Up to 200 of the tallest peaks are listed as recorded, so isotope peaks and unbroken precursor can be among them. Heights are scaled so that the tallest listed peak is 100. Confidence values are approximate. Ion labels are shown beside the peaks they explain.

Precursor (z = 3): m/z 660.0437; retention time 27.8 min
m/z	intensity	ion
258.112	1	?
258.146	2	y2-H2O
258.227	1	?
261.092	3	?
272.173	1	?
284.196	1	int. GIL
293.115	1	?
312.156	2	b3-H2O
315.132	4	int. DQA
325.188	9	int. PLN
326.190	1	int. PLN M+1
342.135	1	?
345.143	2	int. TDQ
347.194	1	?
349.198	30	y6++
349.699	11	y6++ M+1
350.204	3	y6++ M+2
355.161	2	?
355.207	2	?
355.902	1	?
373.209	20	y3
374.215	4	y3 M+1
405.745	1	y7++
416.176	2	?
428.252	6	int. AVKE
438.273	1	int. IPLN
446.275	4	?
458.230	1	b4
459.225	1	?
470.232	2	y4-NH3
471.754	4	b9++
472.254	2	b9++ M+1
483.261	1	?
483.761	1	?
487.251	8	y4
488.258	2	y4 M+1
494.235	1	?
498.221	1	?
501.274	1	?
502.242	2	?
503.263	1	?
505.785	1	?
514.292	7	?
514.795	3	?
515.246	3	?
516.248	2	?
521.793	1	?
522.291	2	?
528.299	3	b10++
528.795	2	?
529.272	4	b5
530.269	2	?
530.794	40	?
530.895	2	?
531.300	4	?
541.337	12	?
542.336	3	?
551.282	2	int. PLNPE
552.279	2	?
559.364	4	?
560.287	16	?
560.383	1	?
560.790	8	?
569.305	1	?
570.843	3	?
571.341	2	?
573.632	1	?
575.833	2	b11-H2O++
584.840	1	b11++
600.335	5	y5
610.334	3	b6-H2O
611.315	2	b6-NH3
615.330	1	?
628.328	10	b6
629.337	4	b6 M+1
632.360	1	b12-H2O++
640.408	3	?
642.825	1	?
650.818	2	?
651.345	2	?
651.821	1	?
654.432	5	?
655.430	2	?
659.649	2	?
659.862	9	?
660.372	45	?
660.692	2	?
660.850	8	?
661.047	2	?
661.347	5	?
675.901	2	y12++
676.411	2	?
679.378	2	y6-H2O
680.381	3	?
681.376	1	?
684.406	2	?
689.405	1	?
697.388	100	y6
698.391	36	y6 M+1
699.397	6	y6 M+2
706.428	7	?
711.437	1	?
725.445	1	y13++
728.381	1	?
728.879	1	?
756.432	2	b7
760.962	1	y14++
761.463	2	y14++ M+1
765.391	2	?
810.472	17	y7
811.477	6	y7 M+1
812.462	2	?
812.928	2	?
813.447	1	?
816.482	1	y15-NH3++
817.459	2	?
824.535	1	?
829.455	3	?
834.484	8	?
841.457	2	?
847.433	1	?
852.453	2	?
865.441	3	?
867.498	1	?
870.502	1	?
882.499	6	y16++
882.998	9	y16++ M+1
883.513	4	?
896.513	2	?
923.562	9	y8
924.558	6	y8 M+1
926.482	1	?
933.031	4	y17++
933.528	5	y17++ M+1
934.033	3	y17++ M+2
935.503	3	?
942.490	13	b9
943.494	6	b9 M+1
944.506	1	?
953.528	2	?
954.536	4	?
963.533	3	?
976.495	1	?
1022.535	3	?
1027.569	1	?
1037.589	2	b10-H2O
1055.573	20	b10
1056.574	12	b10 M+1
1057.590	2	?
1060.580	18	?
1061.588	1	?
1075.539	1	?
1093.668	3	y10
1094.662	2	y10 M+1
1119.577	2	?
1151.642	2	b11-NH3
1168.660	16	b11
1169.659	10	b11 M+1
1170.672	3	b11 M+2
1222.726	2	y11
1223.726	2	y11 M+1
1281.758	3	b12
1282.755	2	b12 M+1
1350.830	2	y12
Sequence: LTDQAVKEGILIPLNPEK [confident, 99%]
Mods: none; Monoisotopic mass: 1977.1146 Da; Error: -2.7 ppm; Protein match: Phosphoenolpyruvate carboxykinase [GTP] (pckG, Q1DCV2); Location: 49-66; Precursor neutral mass: 1977.109 Da

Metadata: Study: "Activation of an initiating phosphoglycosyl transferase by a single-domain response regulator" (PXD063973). Material from Myxococcus xanthus DK 1622 was analysed. Cleavage enzyme: trypsin. Acquired on Orbitrap Exploris 480 with HCD.